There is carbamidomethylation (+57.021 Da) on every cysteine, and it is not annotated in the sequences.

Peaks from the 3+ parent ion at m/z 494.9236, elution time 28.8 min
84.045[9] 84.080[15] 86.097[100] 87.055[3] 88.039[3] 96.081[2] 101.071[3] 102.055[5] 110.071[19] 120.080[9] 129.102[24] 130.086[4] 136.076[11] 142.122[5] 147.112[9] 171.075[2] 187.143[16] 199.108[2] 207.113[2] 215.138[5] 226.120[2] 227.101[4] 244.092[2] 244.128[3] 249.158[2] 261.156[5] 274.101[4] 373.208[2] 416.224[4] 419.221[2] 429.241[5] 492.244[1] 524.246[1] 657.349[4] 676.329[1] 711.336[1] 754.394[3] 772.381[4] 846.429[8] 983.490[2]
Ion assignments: {"y1": 147.112, "y2": 261.156, "y4": 419.221, "y6": 676.329, "y8": 846.429, "y9": 983.490, "y9²⁺": 492.244, "b2": 215.138, "y1-H2O": 129.102, "y1-NH3": 130.086, "y2-NH3": 244.128, "y7-NH3": 772.381, "a2": 187.143, "TDG internal": 274.101, "Imm-E-H2O": 84.045, "Imm-K-NH3": 84.080, "Imm-L/I": 86.097, "Imm-N": 87.055, "Imm-D": 88.039, "Imm-Q": 101.071, "Imm-E": 102.055, "Imm-H": 110.071}
First choice: ITDGLHGLQEASNK, probability 0.99
Mods: none; Chemical formula: C62H103N19O23; Theoretical neutral mass: 1481.7474 Da; Bonds covered: 7 of 13; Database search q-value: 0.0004; Protein match: Structural maintenance of chromosomes protein 2 (Smc2, Q8CG48); Position in protein: 355-368; Protein's organism: Mus musculus; Measured neutral mass: 1481.749 Da

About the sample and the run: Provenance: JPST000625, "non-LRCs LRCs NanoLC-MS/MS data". organism=Mus musculus. Proteome comparison of slowly dividing versus rapidly dividing embryonic neural progenitor cells from mouse lateral ganglionic eminence. H2B-GFP label retention after a single doxycycline pulse at E9.5 was used to sort CD133+CD24– progenitors at E17.5 into GFP++ (slowly dividing), GFP+ and GFP– (rapidly dividing) fractions. The sample: material: neural progenitor cells (CD133+CD24–), lateral ganglionic eminence; genotype: Tet-on H2B-GFP transgenic; treatment: doxycycline pulse at E9.5; time: embryonic day 17.5. The peptides result from digestion with trypsin. The instrument was Q Exactive.